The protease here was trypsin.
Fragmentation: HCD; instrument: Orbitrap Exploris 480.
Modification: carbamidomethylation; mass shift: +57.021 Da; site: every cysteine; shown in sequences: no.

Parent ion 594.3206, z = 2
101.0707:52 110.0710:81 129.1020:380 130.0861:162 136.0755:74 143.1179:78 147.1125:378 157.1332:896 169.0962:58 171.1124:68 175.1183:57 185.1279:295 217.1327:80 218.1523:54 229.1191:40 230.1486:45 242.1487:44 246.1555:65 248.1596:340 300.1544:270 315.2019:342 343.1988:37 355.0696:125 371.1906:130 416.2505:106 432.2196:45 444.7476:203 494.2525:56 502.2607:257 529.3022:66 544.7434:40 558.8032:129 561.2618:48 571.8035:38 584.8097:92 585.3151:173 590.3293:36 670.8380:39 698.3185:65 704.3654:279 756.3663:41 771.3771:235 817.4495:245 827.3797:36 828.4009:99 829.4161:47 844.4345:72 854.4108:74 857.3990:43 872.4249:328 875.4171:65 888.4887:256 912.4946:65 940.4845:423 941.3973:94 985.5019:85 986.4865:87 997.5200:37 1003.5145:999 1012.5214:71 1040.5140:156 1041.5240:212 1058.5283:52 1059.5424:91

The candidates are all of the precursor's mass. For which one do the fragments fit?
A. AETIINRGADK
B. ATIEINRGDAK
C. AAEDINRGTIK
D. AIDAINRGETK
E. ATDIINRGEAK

The answer is D. How many b and y ions match? 3 for A, 4 for B, 3 for C, 15 for D and 4 for E.

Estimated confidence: 99%
Assigned peaks:
147.1125: y1
248.1596: y2
590.3293: y5
704.3654: y6
817.4495: y7
888.4887: y8
444.7476: y8^2+
1003.5145: y9
502.2607: y9^2+
558.8032: y10^2+
185.1279: b2
300.1544: b3
371.1906: b4
940.4845: b9
1041.5240: b10
129.1020: y1-H2O
130.0861: y1-NH3
230.1486: y2-H2O
985.5019: y9-H2O
986.4865: y9-NH3
157.1332: a2
343.1988: a4
585.3151: p-H2O^2+
229.1191: internal ID